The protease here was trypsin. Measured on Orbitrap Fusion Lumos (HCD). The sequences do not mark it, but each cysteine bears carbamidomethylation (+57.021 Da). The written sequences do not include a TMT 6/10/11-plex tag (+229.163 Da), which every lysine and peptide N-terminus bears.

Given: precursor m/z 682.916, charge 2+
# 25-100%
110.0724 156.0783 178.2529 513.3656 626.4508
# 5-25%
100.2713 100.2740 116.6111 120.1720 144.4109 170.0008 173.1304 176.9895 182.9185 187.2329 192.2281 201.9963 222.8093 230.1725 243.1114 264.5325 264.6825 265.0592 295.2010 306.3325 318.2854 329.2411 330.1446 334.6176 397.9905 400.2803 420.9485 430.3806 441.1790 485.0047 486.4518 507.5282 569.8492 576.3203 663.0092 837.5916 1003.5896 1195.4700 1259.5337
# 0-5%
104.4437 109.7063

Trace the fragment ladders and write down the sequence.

In neutral form, the 2+ precursor at m/z 682.916 has a mass of 1363.817 Da.

y ladder as read from the C-terminus, with water plus a proton (19.018) as the base:
y1 156.0783: +137.0605 = H
y2 243.1114: +87.0331 = S
y3 330.1446: +87.0332 = S
From the last y ion up to MH+: 1034.68 = a gap of unknown composition

b ions in order from the N-terminus, measured from a proton (1.007):
b1 329.2411: +328.2338 = V with the terminal +229.16
b2 400.2803: +71.0392 = A
b3 513.3656: +113.0853 = L/I
b4 626.4508: +113.0852 = L/I

Between the cleavages of b 626.4508 and y 330.1446, by the precursor mass: 409.24 = a gap of unknown composition

Sequence with mass gaps: VALL{409.24}SSH. Leu and Ile weigh the same, so both are written L.

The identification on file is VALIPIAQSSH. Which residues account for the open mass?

Gap 409.24 -> PIAQ (409.233)
Total: 1363.803 Da calculated, 1363.817 Da from the precursor.

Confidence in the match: 99%
Marked peaks: 110.0724: H immonium, 156.0783: y1, 230.1725: tag ion, 243.1114: y2, 329.2411: b1, 330.1446: y3, 400.2803: b2, 441.1790: y4-NH3, 513.3656: b3, 626.4508: b4